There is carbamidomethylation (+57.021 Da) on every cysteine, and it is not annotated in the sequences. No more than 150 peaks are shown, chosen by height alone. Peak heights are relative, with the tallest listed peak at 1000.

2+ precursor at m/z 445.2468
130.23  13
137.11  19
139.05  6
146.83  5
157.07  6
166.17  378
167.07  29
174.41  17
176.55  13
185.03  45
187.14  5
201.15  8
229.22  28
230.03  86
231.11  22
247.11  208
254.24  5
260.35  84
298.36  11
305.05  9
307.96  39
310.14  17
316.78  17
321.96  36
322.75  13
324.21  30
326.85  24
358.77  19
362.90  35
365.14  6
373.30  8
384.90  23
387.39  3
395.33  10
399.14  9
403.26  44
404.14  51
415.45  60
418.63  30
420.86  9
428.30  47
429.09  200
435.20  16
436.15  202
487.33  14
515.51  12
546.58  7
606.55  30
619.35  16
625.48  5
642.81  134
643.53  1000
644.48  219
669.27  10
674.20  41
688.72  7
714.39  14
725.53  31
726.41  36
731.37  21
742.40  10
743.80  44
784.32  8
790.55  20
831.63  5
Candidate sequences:
1. VM(+15.99)PQGTLK 95%
Chemical formula: C38H68N10O12S
Calculated mass: 888.4739 Da
Matched intensity: 50%
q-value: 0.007
Protein match: Carbohydrate-binding module family 13 protein (M408DRAFT_329827, A0A0C3ATL2)
Location: 227-234
Species: Serendipita vermifera
Neutral mass: 888.479 Da
Peaks accounted for: y2 (260.35), y6 (643.53), y7 (790.55), b2 (247.11), b2-H2O (229.22), b7-H2O (725.53), b7-NH3 (726.41), precursor-H2O++ (436.15), y6 isotope (644.48)

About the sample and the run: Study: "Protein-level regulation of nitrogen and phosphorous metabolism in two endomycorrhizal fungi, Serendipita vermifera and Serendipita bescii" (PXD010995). This one is from Serendipita vermifera MAFF 305830. Conditions of this sample: method: 2D LC-MS/MS, LTQ Orbitrap. Protein cleavage by trypsin. Fragments were measured at unit resolution, so match them within 0.5 m/z.